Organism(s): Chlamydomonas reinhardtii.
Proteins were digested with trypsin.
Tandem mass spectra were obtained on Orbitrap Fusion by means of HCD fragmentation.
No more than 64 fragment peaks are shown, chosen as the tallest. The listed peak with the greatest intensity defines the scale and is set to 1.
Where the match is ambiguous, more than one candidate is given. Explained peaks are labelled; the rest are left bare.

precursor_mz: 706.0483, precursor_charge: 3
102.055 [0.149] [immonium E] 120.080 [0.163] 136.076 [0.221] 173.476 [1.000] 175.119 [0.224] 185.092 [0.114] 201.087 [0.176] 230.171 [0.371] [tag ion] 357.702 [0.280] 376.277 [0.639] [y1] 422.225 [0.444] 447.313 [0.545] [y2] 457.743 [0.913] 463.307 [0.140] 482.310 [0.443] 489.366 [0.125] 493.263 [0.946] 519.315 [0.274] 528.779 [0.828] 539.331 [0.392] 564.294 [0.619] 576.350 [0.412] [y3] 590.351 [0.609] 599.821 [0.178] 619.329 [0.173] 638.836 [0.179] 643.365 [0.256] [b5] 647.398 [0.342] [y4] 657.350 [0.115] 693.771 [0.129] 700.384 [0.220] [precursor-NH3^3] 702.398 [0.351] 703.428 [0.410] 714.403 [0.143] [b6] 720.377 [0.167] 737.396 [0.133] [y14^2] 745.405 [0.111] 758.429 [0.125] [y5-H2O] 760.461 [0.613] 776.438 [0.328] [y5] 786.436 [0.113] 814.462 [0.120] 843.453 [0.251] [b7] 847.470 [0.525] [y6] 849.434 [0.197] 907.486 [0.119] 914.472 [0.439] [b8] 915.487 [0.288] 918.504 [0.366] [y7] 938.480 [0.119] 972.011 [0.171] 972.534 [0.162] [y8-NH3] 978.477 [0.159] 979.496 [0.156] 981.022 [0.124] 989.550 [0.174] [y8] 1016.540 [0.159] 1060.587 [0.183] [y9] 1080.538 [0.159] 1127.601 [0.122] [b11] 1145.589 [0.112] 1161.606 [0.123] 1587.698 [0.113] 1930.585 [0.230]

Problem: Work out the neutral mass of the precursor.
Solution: 2115.123 Da. Working: subtract the proton mass 1.00728 from the m/z, then multiply by 3.

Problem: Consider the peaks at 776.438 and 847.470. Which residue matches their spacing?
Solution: A gap of 71.032 fits alanine (A), residue mass 71.037.

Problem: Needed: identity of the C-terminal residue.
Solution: K, that is, lysine.

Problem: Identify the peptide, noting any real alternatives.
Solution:
  (+229.16)-AAAAEAEAAAAAAAEAEAK(+229.16) | 99%
Apparently also in the isolation window: (+229.16)-FAAALGM(+15.99)ETEM(+15.99)YGPPLR/3 at m/z 705.69, with 175.119 = y1; 482.310 = y4; 519.315 = b3; 539.331 = y5; 590.351 = b4; 702.398 = y6; 760.461 = b6; 849.434 = y7; 978.477 = y8